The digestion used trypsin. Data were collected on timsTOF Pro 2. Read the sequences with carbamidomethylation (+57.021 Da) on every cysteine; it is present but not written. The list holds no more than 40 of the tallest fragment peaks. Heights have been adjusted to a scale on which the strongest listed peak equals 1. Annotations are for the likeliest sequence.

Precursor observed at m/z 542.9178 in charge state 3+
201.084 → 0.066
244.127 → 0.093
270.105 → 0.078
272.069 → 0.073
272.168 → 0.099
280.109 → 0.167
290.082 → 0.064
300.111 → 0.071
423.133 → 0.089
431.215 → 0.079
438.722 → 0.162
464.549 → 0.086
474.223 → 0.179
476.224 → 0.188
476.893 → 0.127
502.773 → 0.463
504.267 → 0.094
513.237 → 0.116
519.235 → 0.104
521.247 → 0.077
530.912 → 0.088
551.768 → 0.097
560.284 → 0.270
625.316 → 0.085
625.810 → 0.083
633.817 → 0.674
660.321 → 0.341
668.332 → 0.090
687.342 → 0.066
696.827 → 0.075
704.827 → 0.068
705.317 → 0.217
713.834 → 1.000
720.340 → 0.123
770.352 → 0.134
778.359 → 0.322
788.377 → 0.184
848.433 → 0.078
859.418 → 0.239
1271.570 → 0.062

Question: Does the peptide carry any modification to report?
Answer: None.

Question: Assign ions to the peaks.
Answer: 438.722 y7^2+, 502.773 y8^2+ +K, 560.284 y9^2+ +D, 633.817 y10^2+ +F, 713.834 y11^2+ +C, 476.224 y11^3+, 778.359 y12^2+ +E, 519.235 y12^3+, 201.084 b2 +AE, 474.223 y3-NH3, 660.321 y5-NH3, 788.377 y6-NH3, 859.418 y7-NH3, 551.768 y9-NH3^2+, 625.316 y10-NH3^2+, 704.827 y11-H2O^2+, 705.317 y11-NH3^2+, 244.127 int(DK), 423.133 int(CFD)

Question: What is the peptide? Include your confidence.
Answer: AECFDKAQSVCRR [0.99]